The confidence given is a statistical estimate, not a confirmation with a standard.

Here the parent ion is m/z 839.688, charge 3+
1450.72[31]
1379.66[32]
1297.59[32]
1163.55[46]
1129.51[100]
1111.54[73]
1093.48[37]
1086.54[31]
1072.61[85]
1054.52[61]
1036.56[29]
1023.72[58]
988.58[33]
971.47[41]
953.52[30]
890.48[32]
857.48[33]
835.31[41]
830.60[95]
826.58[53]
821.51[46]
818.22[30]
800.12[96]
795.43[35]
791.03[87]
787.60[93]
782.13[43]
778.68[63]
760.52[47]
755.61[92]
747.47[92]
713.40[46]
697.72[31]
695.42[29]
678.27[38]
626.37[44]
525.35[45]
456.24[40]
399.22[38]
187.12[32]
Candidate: GPSGPETSGSGGTGPADDAAAVEGGETDA, probability 90%
Modified residues: none
Chemical formula: C99H153N29O48
Bonds covered: 11 of 28
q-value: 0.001
Annotated peaks: y7 = 678.27; b6 = 525.35; b7 = 626.37; b8 = 713.40; b10 = 857.48; b12 = 971.47; b13 = 1072.61; b14 = 1129.51; b16 = 1297.59; b19++ = 800.12; b20++ = 835.31; b8-H2O = 695.42; b12-H2O = 953.52; b13-H2O = 1054.52; b18-H2O++ = 755.61; b19-H2O++ = 791.03; b20-H2O++ = 826.58

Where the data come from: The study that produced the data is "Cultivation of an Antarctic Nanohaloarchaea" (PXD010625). Sample details: run type: fraction series; organism: Candidatus Nanohaloarchaeum antarcticus with Halorubrum lacusprofundi (enrichment co-culture); material: cells (whole cell protein extract); extract: SDS-PAGE gel slice, in-gel trypsin digest; fraction: gel slice below 52 kDa. The protease here was trypsin. Source instrument: Orbitrap Fusion Lumos. Fragments were measured at unit resolution, so match them within 0.5 m/z.